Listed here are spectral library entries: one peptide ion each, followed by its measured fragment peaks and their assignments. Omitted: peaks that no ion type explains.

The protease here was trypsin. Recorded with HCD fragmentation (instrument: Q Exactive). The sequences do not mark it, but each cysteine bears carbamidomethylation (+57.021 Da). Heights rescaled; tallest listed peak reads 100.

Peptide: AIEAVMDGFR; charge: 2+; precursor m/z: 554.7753
84.045 | 17 E-H2O immonium
86.097 | 100 L/I immonium
102.055 | 13 E immonium
104.053 | 10 M immonium
120.081 | 32 F immonium
143.118 | 5 internal AV-CO
157.133 | 63 a2
158.092 | 2 y1-NH3
171.112 | 3 internal AV
173.092 | 7 internal EA-CO
175.119 | 20 y1
185.128 | 33 b2
201.087 | 4 internal EA
215.139 | 4 internal IE-CO
243.133 | 6 internal IE
286.175 | 2 a3
314.171 | 5 b3
379.208 | 20 y3
385.206 | 3 b4
494.237 | 6 y4
625.274 | 12 y5
724.342 | 10 y6
795.380 | 10 y7
924.417 | 10 y8
Est. probability: 99%

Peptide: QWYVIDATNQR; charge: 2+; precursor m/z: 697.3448
101.071 | 3 a1
136.075 | 100 Y immonium
157.108 | 4 y1-H2O
159.091 | 4 W immonium
175.119 | 9 y1
235.143 | 13 internal YV-CO
263.138 | 3 internal YV
286.150 | 3 y2-NH3
287.150 | 45 a2
297.133 | 51 b2-H2O
298.115 | 14 b2-NH3
315.144 | 30 b2
350.147 | 3 internal WY
400.193 | 3 y3-NH3
417.219 | 4 y3
460.195 | 20 b3-H2O
461.181 | 45 b3-NH3
478.208 | 18 b3
518.266 | 12 y4
559.268 | 7 b4-H2O
577.275 | 3 b4
589.303 | 69 y5
687.300 | 3 y6-NH3
688.340 | 22 p-H2O²⁺
704.331 | 69 y6
787.370 | 3 b6-H2O
817.413 | 86 y7
916.477 | 67 y8
1079.541 | 69 y9
Est. probability: 99%